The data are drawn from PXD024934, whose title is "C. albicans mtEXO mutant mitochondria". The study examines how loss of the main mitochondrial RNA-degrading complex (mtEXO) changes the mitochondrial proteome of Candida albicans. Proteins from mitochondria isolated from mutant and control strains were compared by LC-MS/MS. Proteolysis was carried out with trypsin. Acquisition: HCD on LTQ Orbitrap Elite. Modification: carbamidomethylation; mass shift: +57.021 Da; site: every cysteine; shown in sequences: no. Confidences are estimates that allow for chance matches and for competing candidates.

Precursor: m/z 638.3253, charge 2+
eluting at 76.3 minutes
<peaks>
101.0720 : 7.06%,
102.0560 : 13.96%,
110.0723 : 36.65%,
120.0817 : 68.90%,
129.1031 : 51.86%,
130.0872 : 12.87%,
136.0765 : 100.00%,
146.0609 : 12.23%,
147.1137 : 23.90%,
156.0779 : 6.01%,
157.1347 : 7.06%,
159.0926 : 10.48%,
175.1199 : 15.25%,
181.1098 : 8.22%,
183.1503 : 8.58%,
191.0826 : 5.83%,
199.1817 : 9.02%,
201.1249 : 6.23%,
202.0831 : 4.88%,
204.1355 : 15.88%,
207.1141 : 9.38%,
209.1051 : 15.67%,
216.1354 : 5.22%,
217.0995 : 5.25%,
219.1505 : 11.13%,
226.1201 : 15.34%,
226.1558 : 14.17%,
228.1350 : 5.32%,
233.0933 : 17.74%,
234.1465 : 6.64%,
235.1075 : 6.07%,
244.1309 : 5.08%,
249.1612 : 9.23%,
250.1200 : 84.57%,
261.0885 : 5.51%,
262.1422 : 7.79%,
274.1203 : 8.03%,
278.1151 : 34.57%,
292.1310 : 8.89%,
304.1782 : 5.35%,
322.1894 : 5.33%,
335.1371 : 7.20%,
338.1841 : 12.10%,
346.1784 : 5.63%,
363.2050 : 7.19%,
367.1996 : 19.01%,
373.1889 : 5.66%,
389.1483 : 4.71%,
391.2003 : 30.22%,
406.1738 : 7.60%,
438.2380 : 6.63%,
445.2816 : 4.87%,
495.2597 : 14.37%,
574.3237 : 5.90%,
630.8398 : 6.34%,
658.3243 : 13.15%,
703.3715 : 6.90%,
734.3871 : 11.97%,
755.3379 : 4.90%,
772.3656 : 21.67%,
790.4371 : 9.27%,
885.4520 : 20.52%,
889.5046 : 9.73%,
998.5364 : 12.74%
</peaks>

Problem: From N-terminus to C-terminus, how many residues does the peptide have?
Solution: It contains 11 residues.

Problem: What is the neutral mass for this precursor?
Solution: The expression (m/z − 1.00728) × 2 evaluates to 1274.636 Da.

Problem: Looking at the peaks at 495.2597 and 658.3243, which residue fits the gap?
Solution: Gap 163.0646: tyrosine (Y), residue mass 163.0633.

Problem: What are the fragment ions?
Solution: y(1) +K 147.1137 | y(2) +G 204.1355 | y(3) +Y 367.1996 | y(4) +A 438.2380 | y(5) +G 495.2597 | y(6) +Y 658.3243 | y(7) +N 772.3656 | y(8) +I 885.4520 | y(9) +L 998.5364 | b(2) +NY 278.1151 | b(3) +L 391.2003 | y(1)-H2O 129.1031 | y(1)-NH3 130.0872 | y(7)-NH3 755.3379 | b(2)-NH3 261.0885 | b(3)-H2O 373.1889 | a(2) 250.1200 | a(3) 363.2050 | internal-AY-CO 207.1141 | internal-IN 228.1350 | internal-AY 235.1075 | internal-YGA 292.1310 | internal-NYG 335.1371 | internal-NYGA 406.1738 | imm. Y 136.0765

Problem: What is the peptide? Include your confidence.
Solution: NYLINYGAYGK
Confidence: almost certain, 99%

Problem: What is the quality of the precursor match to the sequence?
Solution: The theoretical value, m/z 638.3220, yields a relative error of +5.1 ppm.

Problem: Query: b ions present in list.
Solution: b2 and b3.